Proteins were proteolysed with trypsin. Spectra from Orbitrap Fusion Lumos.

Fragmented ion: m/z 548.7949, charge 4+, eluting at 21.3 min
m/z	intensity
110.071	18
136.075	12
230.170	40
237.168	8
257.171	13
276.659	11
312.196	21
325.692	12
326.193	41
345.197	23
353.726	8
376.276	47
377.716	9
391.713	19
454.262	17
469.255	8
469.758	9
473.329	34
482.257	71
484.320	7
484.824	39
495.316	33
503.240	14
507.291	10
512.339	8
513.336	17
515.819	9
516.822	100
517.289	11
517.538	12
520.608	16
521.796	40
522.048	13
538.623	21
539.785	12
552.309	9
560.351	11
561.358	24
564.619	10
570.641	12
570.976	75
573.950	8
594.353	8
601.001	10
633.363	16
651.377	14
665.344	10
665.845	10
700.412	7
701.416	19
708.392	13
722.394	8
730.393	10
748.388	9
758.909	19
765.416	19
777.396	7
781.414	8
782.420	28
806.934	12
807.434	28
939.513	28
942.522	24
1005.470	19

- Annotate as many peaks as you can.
  570.976 y11³⁺
482.257 b2
376.276 y1
230.170 whole tag
473.329 y2
807.434 y10²⁺
345.197 b1
538.623 y10³⁺
1005.470 y6
758.909 y9²⁺
110.071 H immonium
454.262 a2
520.608 b10³⁺
633.363 y3
503.240 y6²⁺
730.393 y8²⁺
748.388 y4
237.168 y2²⁺
594.353 b7²⁺
512.339 int. GPK(tmt)
573.950 b11³⁺

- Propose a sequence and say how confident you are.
  (tmt)-DHPPGPK(tmt)PC(cam)DC(cam)PK(tmt) 0.99

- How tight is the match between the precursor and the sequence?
  The calculated m/z comes out at 548.7944, for an error of +0.8 ppm.

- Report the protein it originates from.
  Ig-like domain-containing protein (A0ABI7Y1J8), residues 238 to 250 (not unique: other genes encoding it, 14).

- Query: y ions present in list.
  y1, y2, y3, y4, y6, y8, y9, y10 and y11.